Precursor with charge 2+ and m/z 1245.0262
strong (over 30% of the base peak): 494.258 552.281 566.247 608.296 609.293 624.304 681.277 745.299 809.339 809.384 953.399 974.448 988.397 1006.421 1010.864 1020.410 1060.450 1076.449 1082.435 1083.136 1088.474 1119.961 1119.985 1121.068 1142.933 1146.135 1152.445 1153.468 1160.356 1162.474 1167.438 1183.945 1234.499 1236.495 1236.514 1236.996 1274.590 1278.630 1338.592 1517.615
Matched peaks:
y4	494.258
precursor-NH3^2	1236.514
b13	1517.615
y21^2	1119.985
b7	809.339
y9	809.384
b9-H2O	1006.421
y20^2	1076.449
y18-H2O^2	953.399
b6	681.277
b5	566.247
y6	608.296
Rank 1: SYSIDDQSQQSYDYGGSGGPYSK - 0.90
Chemical formula: C106H149N27O43
Theoretical neutral mass: 2488.0303 Da
Intensity explained: 34%
Neutral mass: 2488.038 Da
Residues whose order the peaks leave open: S1-Y2, I4-D5, S8-D13, G15-S17, P20-K23

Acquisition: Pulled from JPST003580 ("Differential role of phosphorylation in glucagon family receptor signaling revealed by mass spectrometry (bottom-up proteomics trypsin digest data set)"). Sampled organism(s): Homo sapiens. Experimental condition: strain: FreeStyle 293-F; material: cells; treatment: vehicle (DMSO); time: 10 min. The digest was prepared with trypsin.